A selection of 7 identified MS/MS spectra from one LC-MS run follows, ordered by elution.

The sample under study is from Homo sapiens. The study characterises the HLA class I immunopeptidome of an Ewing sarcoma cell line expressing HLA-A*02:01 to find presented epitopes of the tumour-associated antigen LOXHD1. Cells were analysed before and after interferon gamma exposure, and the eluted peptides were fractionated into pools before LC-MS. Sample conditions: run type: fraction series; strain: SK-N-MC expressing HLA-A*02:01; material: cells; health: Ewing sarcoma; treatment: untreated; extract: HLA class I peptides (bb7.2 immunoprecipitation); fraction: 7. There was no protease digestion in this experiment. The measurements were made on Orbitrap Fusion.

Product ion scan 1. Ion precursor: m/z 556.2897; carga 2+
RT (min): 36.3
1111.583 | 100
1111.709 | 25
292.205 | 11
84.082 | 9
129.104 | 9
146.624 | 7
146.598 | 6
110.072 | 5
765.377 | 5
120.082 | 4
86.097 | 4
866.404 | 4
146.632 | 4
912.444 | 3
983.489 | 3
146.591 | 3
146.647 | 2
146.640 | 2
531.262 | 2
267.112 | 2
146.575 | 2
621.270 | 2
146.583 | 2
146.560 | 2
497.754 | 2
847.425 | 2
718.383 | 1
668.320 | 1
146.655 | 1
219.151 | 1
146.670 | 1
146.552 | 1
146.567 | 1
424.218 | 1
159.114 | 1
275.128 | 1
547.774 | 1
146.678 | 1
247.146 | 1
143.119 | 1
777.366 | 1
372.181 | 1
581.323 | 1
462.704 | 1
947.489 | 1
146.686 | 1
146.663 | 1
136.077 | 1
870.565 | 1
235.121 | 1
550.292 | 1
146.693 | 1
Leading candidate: KAFPHHEFV
Confidence in the match: 90%
Other candidates: none close
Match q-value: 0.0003
Interpreted peaks:
1111.583 | 100 <parent>
1111.709 | 25 <unassigned>
292.205 | 11 <unassigned>
84.082 | 9 <imm(K-17)>
129.104 | 9 <unassigned>
146.624 | 7 <unassigned>
146.598 | 6 <unassigned>
110.072 | 5 <imm(H)>
765.377 | 5 <y6>
120.082 | 4 <imm(F)>
86.097 | 4 <unassigned>
866.404 | 4 <unassigned>
146.632 | 4 <unassigned>
912.444 | 3 <y7>
983.489 | 3 <y8>
146.591 | 3 <unassigned>
146.647 | 2 <unassigned>
146.640 | 2 <unassigned>
531.262 | 2 <y4>
267.112 | 2 <unassigned>
146.575 | 2 <unassigned>
621.270 | 2 <unassigned>
146.583 | 2 <unassigned>
146.560 | 2 <unassigned>
497.754 | 2 <b8^2>
847.425 | 2 <b7>
718.383 | 1 <b6>
668.320 | 1 <y5>
146.655 | 1 <unassigned>
219.151 | 1 <unassigned>
146.670 | 1 <unassigned>
146.552 | 1 <unassigned>
146.567 | 1 <unassigned>
424.218 | 1 <b7^2>
159.114 | 1 <unassigned>
275.128 | 1 <unassigned>
547.774 | 1 <parent-17^2>
146.678 | 1 <unassigned>
247.146 | 1 <y2-18>
143.119 | 1 <unassigned>
777.366 | 1 <unassigned>
372.181 | 1 <unassigned>
581.323 | 1 <b5>
462.704 | 1 <unassigned>
947.489 | 1 <unassigned>
146.686 | 1 <unassigned>
146.663 | 1 <unassigned>
136.077 | 1 <unassigned>
870.565 | 1 <unassigned>
235.121 | 1 <unassigned>
550.292 | 1 <unassigned>
146.693 | 1 <unassigned>

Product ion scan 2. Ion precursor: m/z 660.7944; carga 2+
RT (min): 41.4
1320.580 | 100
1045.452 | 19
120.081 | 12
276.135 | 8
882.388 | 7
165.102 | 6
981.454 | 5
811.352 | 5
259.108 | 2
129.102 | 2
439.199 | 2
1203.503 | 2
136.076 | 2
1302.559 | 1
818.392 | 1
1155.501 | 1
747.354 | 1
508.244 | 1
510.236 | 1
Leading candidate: FQYASTDM(ox)DKV
Confidence in the match: 99%
Other candidates: none close
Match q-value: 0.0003
Interpreted peaks:
1320.580 | 100 <parent>
1045.452 | 19 <y9>
120.081 | 12 <imm(F)>
276.135 | 8 <b2>
882.388 | 7 <y8>
165.102 | 6 <unassigned>
981.454 | 5 <y9-64>
811.352 | 5 <y7>
259.108 | 2 <b2-17>
129.102 | 2 <unassigned>
439.199 | 2 <b3>
1203.503 | 2 <b10>
136.076 | 2 <imm(Y)>
1302.559 | 1 <unassigned>
818.392 | 1 <y8-64>
1155.501 | 1 <y10-18>
747.354 | 1 <y7-64>
508.244 | 1 <y4>
510.236 | 1 <b4>

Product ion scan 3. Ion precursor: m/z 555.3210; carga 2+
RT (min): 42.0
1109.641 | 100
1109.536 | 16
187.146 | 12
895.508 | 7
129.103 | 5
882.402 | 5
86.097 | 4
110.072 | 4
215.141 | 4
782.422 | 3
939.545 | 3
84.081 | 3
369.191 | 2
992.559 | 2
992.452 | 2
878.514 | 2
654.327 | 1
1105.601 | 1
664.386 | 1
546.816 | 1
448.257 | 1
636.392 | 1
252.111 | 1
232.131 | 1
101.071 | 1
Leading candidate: TILKDGIHNV
Confidence in the match: 99%
Other candidates: none close
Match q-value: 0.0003
Interpreted peaks:
1109.641 | 100 <parent>
1109.536 | 16 <unassigned>
187.146 | 12 <a2>
895.508 | 7 <y8>
129.103 | 5 <unassigned>
882.402 | 5 <unassigned>
86.097 | 4 <imm(L/I)>
110.072 | 4 <imm(H)>
215.141 | 4 <b2>
782.422 | 3 <y7>
939.545 | 3 <unassigned>
84.081 | 3 <imm(K-17)>
369.191 | 2 <y3>
992.559 | 2 <b9>
992.452 | 2 <unassigned>
878.514 | 2 <b8>
654.327 | 1 <y6>
1105.601 | 1 <unassigned>
664.386 | 1 <unassigned>
546.816 | 1 <parent-17^2>
448.257 | 1 <y8^2>
636.392 | 1 <unassigned>
252.111 | 1 <unassigned>
232.131 | 1 <y2>
101.071 | 1 <unassigned>

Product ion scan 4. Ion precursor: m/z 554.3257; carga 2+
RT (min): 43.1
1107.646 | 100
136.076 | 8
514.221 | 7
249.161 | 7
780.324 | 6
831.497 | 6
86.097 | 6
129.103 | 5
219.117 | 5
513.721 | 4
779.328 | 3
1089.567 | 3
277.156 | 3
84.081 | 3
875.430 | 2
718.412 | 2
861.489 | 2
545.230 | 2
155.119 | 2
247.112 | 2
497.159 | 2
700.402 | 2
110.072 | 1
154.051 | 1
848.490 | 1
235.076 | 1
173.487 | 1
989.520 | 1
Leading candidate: YLLDKSKQL
Confidence in the match: 85%
Other candidates: none close
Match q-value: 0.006
Interpreted peaks:
1107.646 | 100 <parent>
136.076 | 8 <imm(Y)>
514.221 | 7 <unassigned>
249.161 | 7 <a2>
780.324 | 6 <unassigned>
831.497 | 6 <y7>
86.097 | 6 <imm(L/I)>
129.103 | 5 <unassigned>
219.117 | 5 <unassigned>
513.721 | 4 <unassigned>
779.328 | 3 <unassigned>
1089.567 | 3 <unassigned>
277.156 | 3 <b2>
84.081 | 3 <imm(K-17)>
875.430 | 2 <unassigned>
718.412 | 2 <y6>
861.489 | 2 <unassigned>
545.230 | 2 <unassigned>
155.119 | 2 <unassigned>
247.112 | 2 <unassigned>
497.159 | 2 <unassigned>
700.402 | 2 <y6-18>
110.072 | 1 <unassigned>
154.051 | 1 <unassigned>
848.490 | 1 <b7>
235.076 | 1 <unassigned>
173.487 | 1 <unassigned>
989.520 | 1 <unassigned>

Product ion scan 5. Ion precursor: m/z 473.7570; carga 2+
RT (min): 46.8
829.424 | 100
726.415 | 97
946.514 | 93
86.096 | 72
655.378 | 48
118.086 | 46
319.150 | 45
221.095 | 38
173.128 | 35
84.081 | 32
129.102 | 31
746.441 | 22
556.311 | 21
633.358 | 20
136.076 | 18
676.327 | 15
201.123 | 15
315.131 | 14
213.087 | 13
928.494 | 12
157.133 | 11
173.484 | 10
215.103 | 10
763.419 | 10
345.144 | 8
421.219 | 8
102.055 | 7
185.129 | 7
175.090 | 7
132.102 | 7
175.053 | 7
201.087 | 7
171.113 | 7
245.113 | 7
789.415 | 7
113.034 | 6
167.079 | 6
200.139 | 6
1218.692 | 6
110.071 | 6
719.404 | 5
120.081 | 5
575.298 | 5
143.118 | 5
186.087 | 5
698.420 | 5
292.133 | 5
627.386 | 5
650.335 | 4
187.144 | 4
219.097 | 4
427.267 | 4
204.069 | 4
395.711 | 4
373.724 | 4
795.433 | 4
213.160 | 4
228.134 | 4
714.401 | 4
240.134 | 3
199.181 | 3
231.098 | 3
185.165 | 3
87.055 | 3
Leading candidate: KLNAEVACV
Confidence in the match: 99%
Other candidates: none close
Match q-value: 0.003
Interpreted peaks:
829.424 | 100 <b8>
726.415 | 97 <b7>
946.514 | 93 <unassigned>
86.096 | 72 <imm(L/I)>
655.378 | 48 <b6>
118.086 | 46 <y1>
319.150 | 45 <unassigned>
221.095 | 38 <y2>
173.128 | 35 <unassigned>
84.081 | 32 <imm(K-17)>
129.102 | 31 <unassigned>
746.441 | 22 <unassigned>
556.311 | 21 <b5>
633.358 | 20 <unassigned>
136.076 | 18 <unassigned>
676.327 | 15 <unassigned>
201.123 | 15 <unassigned>
315.131 | 14 <int(NAE)>
213.087 | 13 <unassigned>
928.494 | 12 <unassigned>
157.133 | 11 <unassigned>
173.484 | 10 <unassigned>
215.103 | 10 <unassigned>
763.419 | 10 <unassigned>
345.144 | 8 <unassigned>
421.219 | 8 <unassigned>
102.055 | 7 <imm(E)>
185.129 | 7 <unassigned>
175.090 | 7 <unassigned>
132.102 | 7 <unassigned>
175.053 | 7 <int(AC)>
201.087 | 7 <int(AE)>
171.113 | 7 <int(VA)>
245.113 | 7 <unassigned>
789.415 | 7 <unassigned>
113.034 | 6 <unassigned>
167.079 | 6 <unassigned>
200.139 | 6 <int(LN-28)>
1218.692 | 6 <unassigned>
110.071 | 6 <unassigned>
719.404 | 5 <unassigned>
120.081 | 5 <unassigned>
575.298 | 5 <unassigned>
143.118 | 5 <int(VA-28)>
186.087 | 5 <int(NA)>
698.420 | 5 <a7>
292.133 | 5 <y3>
627.386 | 5 <a6>
650.335 | 4 <unassigned>
187.144 | 4 <unassigned>
219.097 | 4 <unassigned>
427.267 | 4 <b4>
204.069 | 4 <unassigned>
395.711 | 4 <unassigned>
373.724 | 4 <unassigned>
795.433 | 4 <unassigned>
213.160 | 4 <unassigned>
228.134 | 4 <int(LN)>
714.401 | 4 <unassigned>
240.134 | 3 <unassigned>
199.181 | 3 <unassigned>
231.098 | 3 <unassigned>
185.165 | 3 <unassigned>
87.055 | 3 <imm(N)>

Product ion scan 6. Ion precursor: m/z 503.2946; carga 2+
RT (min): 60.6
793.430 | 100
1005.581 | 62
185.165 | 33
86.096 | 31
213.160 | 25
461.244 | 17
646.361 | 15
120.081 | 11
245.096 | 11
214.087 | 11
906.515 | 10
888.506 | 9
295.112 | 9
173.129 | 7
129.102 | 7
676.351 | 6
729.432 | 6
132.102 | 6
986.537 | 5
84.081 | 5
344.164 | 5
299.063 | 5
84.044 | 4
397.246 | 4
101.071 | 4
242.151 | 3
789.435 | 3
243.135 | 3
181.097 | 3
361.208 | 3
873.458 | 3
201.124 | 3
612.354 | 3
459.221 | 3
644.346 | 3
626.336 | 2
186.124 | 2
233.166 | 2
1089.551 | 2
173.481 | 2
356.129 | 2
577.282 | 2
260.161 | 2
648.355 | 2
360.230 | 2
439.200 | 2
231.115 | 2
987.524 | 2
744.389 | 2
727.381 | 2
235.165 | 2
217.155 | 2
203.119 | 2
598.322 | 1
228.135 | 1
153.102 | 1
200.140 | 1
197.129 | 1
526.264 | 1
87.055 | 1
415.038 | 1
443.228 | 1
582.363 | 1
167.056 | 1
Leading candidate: VLFGKPM(ox)VV
Confidence in the match: 99%
Other candidates: none close
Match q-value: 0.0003
Interpreted peaks:
793.430 | 100 <y7>
1005.581 | 62 <parent>
185.165 | 33 <a2>
86.096 | 31 <imm(L/I)>
213.160 | 25 <b2>
461.244 | 17 <y4>
646.361 | 15 <y6>
120.081 | 11 <imm(F)>
245.096 | 11 <int(PM(ox))>
214.087 | 11 <unassigned>
906.515 | 10 <y8>
888.506 | 9 <b8>
295.112 | 9 <unassigned>
173.129 | 7 <unassigned>
129.102 | 7 <unassigned>
676.351 | 6 <unassigned>
729.432 | 6 <y7-64>
132.102 | 6 <unassigned>
986.537 | 5 <unassigned>
84.081 | 5 <imm(K-17)>
344.164 | 5 <int(PM(ox)V)>
299.063 | 5 <unassigned>
84.044 | 4 <unassigned>
397.246 | 4 <y4-64>
101.071 | 4 <unassigned>
242.151 | 3 <unassigned>
789.435 | 3 <b7>
243.135 | 3 <unassigned>
181.097 | 3 <unassigned>
361.208 | 3 <unassigned>
873.458 | 3 <unassigned>
201.124 | 3 <unassigned>
612.354 | 3 <unassigned>
459.221 | 3 <unassigned>
644.346 | 3 <unassigned>
626.336 | 2 <unassigned>
186.124 | 2 <int(GK)>
233.166 | 2 <unassigned>
1089.551 | 2 <unassigned>
173.481 | 2 <unassigned>
356.129 | 2 <unassigned>
577.282 | 2 <unassigned>
260.161 | 2 <unassigned>
648.355 | 2 <unassigned>
360.230 | 2 <b3>
439.200 | 2 <unassigned>
231.115 | 2 <unassigned>
987.524 | 2 <unassigned>
744.389 | 2 <unassigned>
727.381 | 2 <unassigned>
235.165 | 2 <unassigned>
217.155 | 2 <y2>
203.119 | 2 <unassigned>
598.322 | 1 <unassigned>
228.135 | 1 <unassigned>
153.102 | 1 <unassigned>
200.140 | 1 <unassigned>
197.129 | 1 <unassigned>
526.264 | 1 <unassigned>
87.055 | 1 <unassigned>
415.038 | 1 <unassigned>
443.228 | 1 <unassigned>
582.363 | 1 <y6-64>
167.056 | 1 <unassigned>

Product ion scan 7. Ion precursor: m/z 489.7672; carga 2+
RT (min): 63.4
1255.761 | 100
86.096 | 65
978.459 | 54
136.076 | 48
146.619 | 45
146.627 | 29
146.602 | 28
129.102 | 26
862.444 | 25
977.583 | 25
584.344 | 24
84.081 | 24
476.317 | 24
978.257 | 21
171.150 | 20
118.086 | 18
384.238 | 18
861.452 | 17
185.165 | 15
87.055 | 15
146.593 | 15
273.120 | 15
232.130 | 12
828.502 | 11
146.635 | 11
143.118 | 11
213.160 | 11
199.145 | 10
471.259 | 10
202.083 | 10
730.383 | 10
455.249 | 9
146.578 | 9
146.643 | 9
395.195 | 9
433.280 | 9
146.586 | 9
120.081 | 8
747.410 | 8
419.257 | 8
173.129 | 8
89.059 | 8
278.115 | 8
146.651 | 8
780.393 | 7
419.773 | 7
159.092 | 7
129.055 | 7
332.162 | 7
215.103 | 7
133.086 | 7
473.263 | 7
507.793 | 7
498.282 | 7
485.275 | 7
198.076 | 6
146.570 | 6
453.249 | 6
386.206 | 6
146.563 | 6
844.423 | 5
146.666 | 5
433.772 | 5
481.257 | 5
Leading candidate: VVNSALYNV
Confidence in the match: 99%
Other candidates: none close
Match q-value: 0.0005
Interpreted peaks:
1255.761 | 100 <unassigned>
86.096 | 65 <imm(L/I)>
978.459 | 54 <unassigned>
136.076 | 48 <imm(Y)>
146.619 | 45 <unassigned>
146.627 | 29 <unassigned>
146.602 | 28 <unassigned>
129.102 | 26 <unassigned>
862.444 | 25 <y8-17>
977.583 | 25 <unassigned>
584.344 | 24 <b6>
84.081 | 24 <unassigned>
476.317 | 24 <unassigned>
978.257 | 21 <unassigned>
171.150 | 20 <a2>
118.086 | 18 <y1>
384.238 | 18 <unassigned>
861.452 | 17 <b8>
185.165 | 15 <unassigned>
87.055 | 15 <imm(N)>
146.593 | 15 <unassigned>
273.120 | 15 <int(NSA)>
232.130 | 12 <y2>
828.502 | 11 <unassigned>
146.635 | 11 <unassigned>
143.118 | 11 <unassigned>
213.160 | 11 <unassigned>
199.145 | 10 <b2>
471.259 | 10 <b5>
202.083 | 10 <unassigned>
730.383 | 10 <b7-17>
455.249 | 9 <unassigned>
146.578 | 9 <unassigned>
146.643 | 9 <unassigned>
395.195 | 9 <y3>
433.280 | 9 <unassigned>
146.586 | 9 <unassigned>
120.081 | 8 <unassigned>
747.410 | 8 <b7>
419.257 | 8 <unassigned>
173.129 | 8 <unassigned>
89.059 | 8 <unassigned>
278.115 | 8 <unassigned>
146.651 | 8 <unassigned>
780.393 | 7 <y7>
419.773 | 7 <unassigned>
159.092 | 7 <unassigned>
129.055 | 7 <unassigned>
332.162 | 7 <unassigned>
215.103 | 7 <y2-17>
133.086 | 7 <unassigned>
473.263 | 7 <unassigned>
507.793 | 7 <unassigned>
498.282 | 7 <unassigned>
485.275 | 7 <unassigned>
198.076 | 6 <unassigned>
146.570 | 6 <unassigned>
453.249 | 6 <b5-18>
386.206 | 6 <int(NSAL)>
146.563 | 6 <unassigned>
844.423 | 5 <b8-17>
146.666 | 5 <unassigned>
433.772 | 5 <unassigned>
481.257 | 5 <parent-17^2>